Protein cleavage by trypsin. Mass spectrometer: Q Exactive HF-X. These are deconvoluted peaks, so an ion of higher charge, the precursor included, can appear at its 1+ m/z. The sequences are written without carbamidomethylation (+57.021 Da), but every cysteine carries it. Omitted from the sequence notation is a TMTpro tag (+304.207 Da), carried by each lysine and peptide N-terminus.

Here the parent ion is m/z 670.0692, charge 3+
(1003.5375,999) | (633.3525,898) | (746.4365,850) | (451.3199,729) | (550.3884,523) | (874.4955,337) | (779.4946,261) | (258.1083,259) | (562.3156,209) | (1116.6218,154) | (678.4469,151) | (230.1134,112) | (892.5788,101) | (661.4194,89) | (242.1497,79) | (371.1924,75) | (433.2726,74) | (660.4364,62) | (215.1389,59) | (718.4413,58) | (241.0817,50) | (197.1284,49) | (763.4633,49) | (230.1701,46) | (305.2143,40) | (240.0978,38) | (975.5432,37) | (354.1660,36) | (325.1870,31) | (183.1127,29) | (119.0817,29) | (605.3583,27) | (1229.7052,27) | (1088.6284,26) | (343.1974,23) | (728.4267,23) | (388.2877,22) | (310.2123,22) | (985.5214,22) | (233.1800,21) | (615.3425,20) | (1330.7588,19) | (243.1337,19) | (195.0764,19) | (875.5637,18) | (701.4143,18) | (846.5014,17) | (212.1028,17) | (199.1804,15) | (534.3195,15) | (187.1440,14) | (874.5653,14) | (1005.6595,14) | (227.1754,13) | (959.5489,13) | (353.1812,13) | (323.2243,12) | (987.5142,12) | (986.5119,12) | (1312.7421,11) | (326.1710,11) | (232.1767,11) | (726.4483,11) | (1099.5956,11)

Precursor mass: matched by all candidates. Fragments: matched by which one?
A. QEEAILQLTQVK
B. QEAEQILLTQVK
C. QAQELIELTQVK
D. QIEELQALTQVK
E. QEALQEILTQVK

Selected: E, QEALQEILTQVK. Looking at matched b and y ions, we get 10 for A, 13 for B, 10 for C, 9 for D and 15 for E.

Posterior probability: 99%
Matched peaks:
451.3199	y1
550.3884	y2
678.4469	y3
779.4946	y4
892.5788	y5
1005.6595	y6
433.2726	b1
562.3156	b2
633.3525	b3
746.4365	b4
874.4955	b5
1003.5375	b6
1116.6218	b7
1229.7052	b8
1330.7588	b9
660.4364	y3-H2O
661.4194	y3-NH3
874.5653	y5-H2O
615.3425	b3-H2O
728.4267	b4-H2O
985.5214	b6-H2O
986.5119	b6-NH3
1099.5956	b7-NH3
1312.7421	b9-H2O
534.3195	a2
605.3583	a3
718.4413	a4
846.5014	a5
975.5432	a6
1088.6284	a7
187.1440	internal LT-CO
197.1284	internal LT-H2O
199.1804	internal IL-CO
212.1028	internal TQ-H2O
215.1389	internal LT
227.1754	internal IL
230.1134	internal TQ
240.0978	internal QE-H2O
242.1497	internal LQ
243.1337	internal EI
258.1083	internal QE
325.1870	internal LTQ-H2O
343.1974	internal LTQ
353.1812	internal LQE-H2O
371.1924	internal LQE
305.2143	tag ion
987.5142	b6-NH3 iso1